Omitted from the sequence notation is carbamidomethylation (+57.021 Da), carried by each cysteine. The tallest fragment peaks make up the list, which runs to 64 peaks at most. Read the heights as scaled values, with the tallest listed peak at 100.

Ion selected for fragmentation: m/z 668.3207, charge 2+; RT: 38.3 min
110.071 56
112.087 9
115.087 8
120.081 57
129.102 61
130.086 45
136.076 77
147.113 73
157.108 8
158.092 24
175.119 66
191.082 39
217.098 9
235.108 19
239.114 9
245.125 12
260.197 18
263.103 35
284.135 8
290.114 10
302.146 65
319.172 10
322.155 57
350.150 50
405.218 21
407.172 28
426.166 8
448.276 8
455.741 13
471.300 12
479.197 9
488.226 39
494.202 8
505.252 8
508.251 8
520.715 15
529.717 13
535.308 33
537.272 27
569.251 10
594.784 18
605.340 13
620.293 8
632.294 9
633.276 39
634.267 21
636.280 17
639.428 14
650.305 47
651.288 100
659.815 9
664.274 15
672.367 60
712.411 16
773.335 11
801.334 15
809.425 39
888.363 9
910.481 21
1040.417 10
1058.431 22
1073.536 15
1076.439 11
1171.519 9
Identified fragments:
m/z 147.11: y1 +K
m/z 260.20: y2 +I
m/z 448.28: y4 +ST
m/z 535.31: y5 +S
m/z 672.37: y6 +H
m/z 809.43: y7 +H
m/z 405.22: y7²⁺
m/z 910.48: y8 +T
m/z 455.74: y8²⁺
m/z 1073.54: y9 +Y
m/z 537.27: y9²⁺
m/z 594.78: y10²⁺ +D
m/z 263.10: b2 +FD
m/z 426.17: b3 +Y
m/z 664.27: b5 +TH
m/z 801.33: b6 +H
m/z 888.36: b7 +S
m/z 1076.44: b9 +ST
m/z 129.10: y1-H2O
m/z 130.09: y1-NH3
m/z 479.20: b8-H2O²⁺
m/z 1058.43: b9-H2O
m/z 529.72: b9-H2O²⁺
m/z 1171.52: b10-H2O
m/z 235.11: a2
m/z 636.28: a5
m/z 773.34: a6
m/z 239.11: TH internal
m/z 110.07: imm H
m/z 120.08: imm F
m/z 136.08: imm Y
First choice: FDYTHHSSTIK [high, 99%]
Chemical formula: C60H86N16O19 | Calculated mass: 1334.6255 Da | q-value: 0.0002 | Measured neutral mass: 1334.627 Da | Stretches of unproven order: S8-T9

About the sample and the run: The proteins underwent trypsin digestion. Instrument: Orbitrap Exploris 480, HCD.